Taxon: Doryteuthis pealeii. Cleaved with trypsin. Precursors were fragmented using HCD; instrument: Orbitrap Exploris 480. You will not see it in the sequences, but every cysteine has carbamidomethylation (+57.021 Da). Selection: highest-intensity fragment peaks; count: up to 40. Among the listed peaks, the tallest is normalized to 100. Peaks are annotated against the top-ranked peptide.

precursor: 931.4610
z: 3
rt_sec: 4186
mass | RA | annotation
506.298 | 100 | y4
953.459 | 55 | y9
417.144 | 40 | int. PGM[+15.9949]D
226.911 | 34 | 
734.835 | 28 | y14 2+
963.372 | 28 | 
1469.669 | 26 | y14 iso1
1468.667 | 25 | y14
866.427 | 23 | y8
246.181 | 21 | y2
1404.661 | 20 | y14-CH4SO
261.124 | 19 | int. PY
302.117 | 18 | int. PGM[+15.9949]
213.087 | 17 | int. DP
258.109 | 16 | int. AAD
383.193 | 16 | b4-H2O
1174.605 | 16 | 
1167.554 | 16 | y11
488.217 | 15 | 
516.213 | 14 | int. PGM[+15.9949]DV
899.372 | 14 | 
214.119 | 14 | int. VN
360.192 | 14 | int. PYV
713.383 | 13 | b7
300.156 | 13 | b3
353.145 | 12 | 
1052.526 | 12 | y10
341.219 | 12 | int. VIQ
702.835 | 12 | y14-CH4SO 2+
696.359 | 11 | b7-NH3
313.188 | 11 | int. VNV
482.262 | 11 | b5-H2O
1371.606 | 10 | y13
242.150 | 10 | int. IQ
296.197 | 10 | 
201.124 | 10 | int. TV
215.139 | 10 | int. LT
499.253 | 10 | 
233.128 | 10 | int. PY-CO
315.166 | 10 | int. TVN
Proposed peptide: GELTVNVIQAADLPGM[+15.9949]DVSGTSDPYVK
How sure: 0.90
Molecular formula: C120H194N30O44S | Precursor mass error: +0.9 ppm | Explained intensity: 82% | Cleavages seen: 10 of 26 | From protein: Synaptotagmin (A0A090BAP8) | Location: 161-187 | Observed mass: 2791.361 Da | Residues whose order the peaks leave open: G1-L3, T4-V7, I8-L13, G15-M16, G20-D23, P24-Y25, V26-K27